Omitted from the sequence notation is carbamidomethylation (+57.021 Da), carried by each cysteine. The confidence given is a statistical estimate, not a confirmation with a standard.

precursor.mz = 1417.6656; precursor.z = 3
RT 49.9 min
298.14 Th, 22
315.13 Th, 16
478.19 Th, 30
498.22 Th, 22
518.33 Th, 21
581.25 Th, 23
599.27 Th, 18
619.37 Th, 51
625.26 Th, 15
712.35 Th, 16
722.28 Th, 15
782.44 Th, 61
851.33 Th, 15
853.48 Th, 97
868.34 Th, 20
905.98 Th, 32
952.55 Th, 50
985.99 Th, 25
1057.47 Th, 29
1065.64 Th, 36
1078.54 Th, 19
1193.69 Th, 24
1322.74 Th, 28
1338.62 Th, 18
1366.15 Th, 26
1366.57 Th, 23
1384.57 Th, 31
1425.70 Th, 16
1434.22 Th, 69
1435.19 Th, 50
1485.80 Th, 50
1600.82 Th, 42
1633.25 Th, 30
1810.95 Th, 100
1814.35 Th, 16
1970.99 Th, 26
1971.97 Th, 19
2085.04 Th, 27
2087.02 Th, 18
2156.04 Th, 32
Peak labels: 1810.95 is y16, 853.48 is y8, 1434.22 is y26^2, 782.44 is y7, 619.37 is y6, 1485.80 is y13, 952.55 is y9, 1600.82 is y14, 1065.64 is y10, 905.98 is y16^2, 2156.04 is y19, 1384.57 is b12, 478.19 is b4, 1322.74 is y12, 2085.04 is y18, 1970.99 is y17, 985.99 is y17^2, 1193.69 is y11, 1366.57 is b12-18, 498.22 is int(PAEAE), 298.14 is int(PAE), 518.33 is y5, 868.34 is b7, 1078.54 is y19^2, 599.27 is int(PAEAET), 1425.70 is y26-17^2, 315.13 is int(AQD), 625.26 is b5, 722.28 is b6-17, 851.33 is b7-17
Best match: YAQDFNEDATTQPAEAETLANCPIDYEQLVAYTGSVKK [fairly confident]
PTMs: only the fixed ones
Molecular formula: C185H280N46O67S
Mass error: +2.6 ppm
Explained intensity: 81%
Cleavages seen: 18 of 37
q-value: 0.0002
Source protein: Coilin (COIL, Q8RWK8)
Organism: Arabidopsis thaliana

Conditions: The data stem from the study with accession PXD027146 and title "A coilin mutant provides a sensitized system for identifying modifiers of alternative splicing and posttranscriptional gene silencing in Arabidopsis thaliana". The sample under study is from Arabidopsis thaliana. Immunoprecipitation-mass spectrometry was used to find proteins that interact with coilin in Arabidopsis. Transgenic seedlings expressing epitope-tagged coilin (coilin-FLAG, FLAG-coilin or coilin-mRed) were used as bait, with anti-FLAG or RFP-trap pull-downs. Sample details: strain: Col-0; material: seedlings; time: 2 weeks old. The sample was digested using trypsin. Spectra were acquired by HCD fragmentation; the instrument was Q Exactive.